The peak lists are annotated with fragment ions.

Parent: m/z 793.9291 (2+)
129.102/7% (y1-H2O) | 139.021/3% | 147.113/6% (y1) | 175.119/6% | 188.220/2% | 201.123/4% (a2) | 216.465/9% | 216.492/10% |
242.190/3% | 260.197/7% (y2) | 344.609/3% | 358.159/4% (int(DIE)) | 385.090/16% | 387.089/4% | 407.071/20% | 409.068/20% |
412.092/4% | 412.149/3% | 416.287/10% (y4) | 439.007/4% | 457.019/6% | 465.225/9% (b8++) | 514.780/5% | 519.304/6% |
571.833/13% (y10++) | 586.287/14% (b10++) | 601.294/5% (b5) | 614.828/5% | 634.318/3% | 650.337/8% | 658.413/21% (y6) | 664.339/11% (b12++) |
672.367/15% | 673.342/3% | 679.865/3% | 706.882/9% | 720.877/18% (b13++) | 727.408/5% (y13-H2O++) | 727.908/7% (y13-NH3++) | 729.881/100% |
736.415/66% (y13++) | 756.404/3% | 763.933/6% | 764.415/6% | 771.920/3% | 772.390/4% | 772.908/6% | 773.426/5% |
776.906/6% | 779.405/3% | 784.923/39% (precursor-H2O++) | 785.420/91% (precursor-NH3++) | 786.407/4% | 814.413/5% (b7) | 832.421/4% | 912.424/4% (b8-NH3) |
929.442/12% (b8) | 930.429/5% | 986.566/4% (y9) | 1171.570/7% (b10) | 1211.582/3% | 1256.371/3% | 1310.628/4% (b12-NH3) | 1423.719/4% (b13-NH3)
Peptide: DISERGRDIEGVIK, secure
Modifications: none
Calculated monoisotopic mass: 1585.8424 Da
Precursor mass error: +0.8 ppm
Explained intensity: 53%
Bond coverage: 8 of 13
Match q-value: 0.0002
Measured neutral mass: 1585.844 Da
Stretches of unproven order: I2-E4, G6-R7, I9-E10, G11-V12

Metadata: The sample comes from Mus musculus. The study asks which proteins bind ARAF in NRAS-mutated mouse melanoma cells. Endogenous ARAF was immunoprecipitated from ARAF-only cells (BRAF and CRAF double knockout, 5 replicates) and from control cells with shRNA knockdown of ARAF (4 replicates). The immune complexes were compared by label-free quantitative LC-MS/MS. Conditions of this sample: strain: NRAS-mutated mouse melanoma cells; material: cultured melanoma cells; medium: HAM F-12 with 10% fetal bovine serum; extract: anti-ARAF immunoprecipitation, on-bead tryptic digest. Proteins were proteolysed with trypsin. Note that the data were acquired on Q Exactive HF-X with HCD fragmentation.